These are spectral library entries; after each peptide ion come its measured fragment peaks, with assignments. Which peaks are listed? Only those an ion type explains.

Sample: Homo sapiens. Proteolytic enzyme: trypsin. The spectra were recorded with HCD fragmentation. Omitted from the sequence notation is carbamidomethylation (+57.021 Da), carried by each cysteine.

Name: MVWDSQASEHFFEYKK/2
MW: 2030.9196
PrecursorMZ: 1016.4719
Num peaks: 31
110.072 12 immonium H
120.081 15 immonium F
129.103 85 y1-18
130.087 14 y1-17
136.076 17 immonium Y
147.113 24 y1
159.092 100 immonium W
203.122 97 a2
231.117 48 b2
275.209 34 y2
292.166 28 internal-YK
302.114 28 internal-WD
438.272 37 y3
532.223 20 b4
567.315 24 y4
714.385 28 y5
750.860 33 y12(2+)
808.374 18 y13(2+)
861.454 28 y6
892.904 25 y14-17(2+)
901.415 77 y14(2+)
998.512 32 y7
1127.554 12 y8
1171.480 15 b10
1214.587 48 y9
1285.625 47 y10
1413.678 15 y11
1500.718 30 y12
1594.670 16 b13
1615.744 25 y13
1801.826 16 y14
Posterior probability: 99%

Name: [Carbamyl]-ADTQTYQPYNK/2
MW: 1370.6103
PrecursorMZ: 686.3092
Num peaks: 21
129.102 30 y1-18
130.086 13 y1-17
136.075 12 immonium Y
147.112 21 y1
189.086 13 internal-DT-28
212.102 8 internal-TQ-18
217.081 13 internal-DT
226.118 12 internal-QP
230.077 14 b2
230.112 17 internal-TQ
261.155 30 y2
313.113 15 b3-18
331.123 13 b3
424.214 11 y3
521.270 100 y4
542.218 17 b5-18
560.226 8 b5
632.306 18 y5-17
812.384 15 y6
913.439 26 y7
1041.498 9 y8
Posterior probability: 99%

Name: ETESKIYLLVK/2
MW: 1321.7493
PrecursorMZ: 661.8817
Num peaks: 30
129.102 35 y1-18
130.086 21 y1-17
136.075 8 immonium Y
147.112 46 y1
203.102 10 a2
213.087 18 b2-18
216.134 12 internal-SK
231.097 7 b2
246.181 38 y2
342.130 11 b3-18
359.264 14 y3
390.238 10 internal-IYL
472.348 10 y4
482.314 9 y8(2+)
537.831 13 y9-18(2+)
546.833 9 y9(2+)
597.359 18 y10(2+)
635.411 21 y5
652.875 100 prec-18(2+)
670.338 13 b6-18
688.346 8 b6
748.495 34 y6
833.398 7 b7-18
876.589 14 y7
946.484 15 b8-18
963.620 26 y8
1059.569 12 b9-18
1077.583 15 b9
1092.668 16 y9
1176.646 7 b10
Posterior probability: 99%

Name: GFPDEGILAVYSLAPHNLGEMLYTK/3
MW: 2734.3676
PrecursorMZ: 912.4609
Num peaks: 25
120.081 37 immonium F
136.076 13 immonium Y
177.103 40 a2
185.093 9 internal-PD-28
213.088 46 internal-PD
248.161 12 y2
284.197 10 internal-GIL
342.130 52 internal-PDE
399.152 37 internal-PDEG
411.225 14 y3
512.238 26 internal-PDEGI
625.320 13 internal-PDEGIL
651.828 40 y11(2+)
841.409 13 y7
844.436 22 y23(3+)
868.939 21 y15(2+)
918.479 10 y16(2+)
918.986 13 y16(2+)+i
954.003 14 y17(2+)
954.497 52 y8
1010.531 27 y18(2+)
1068.534 9 y9
1205.600 11 y10
1302.658 100 y11
1373.698 25 y12
Posterior probability: 99%

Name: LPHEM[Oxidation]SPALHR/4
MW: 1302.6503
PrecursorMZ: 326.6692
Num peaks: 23
110.071 34 immonium H
156.593 10 y2(2+)
175.119 52 y1
207.124 9 internal-PH-28
213.134 10 y3(2+)
235.119 54 internal-PH
267.109 13 internal-HE
294.167 10 y2-18
295.150 8 y2-17
297.179 45 y5(2+)
312.177 63 y2
364.161 17 internal-PHE
365.177 10 y9(3+)
397.529 21 y10(3+)
425.261 100 y3
496.299 75 y4
511.199 14 internal-PHEM[Oxidation]
515.265 13 y9-64(2+)
547.262 21 y9(2+)
593.351 62 y5
598.228 46 internal-PHEM[Oxidation]S
680.383 15 y6
763.422 9 y7-64
Posterior probability: 99%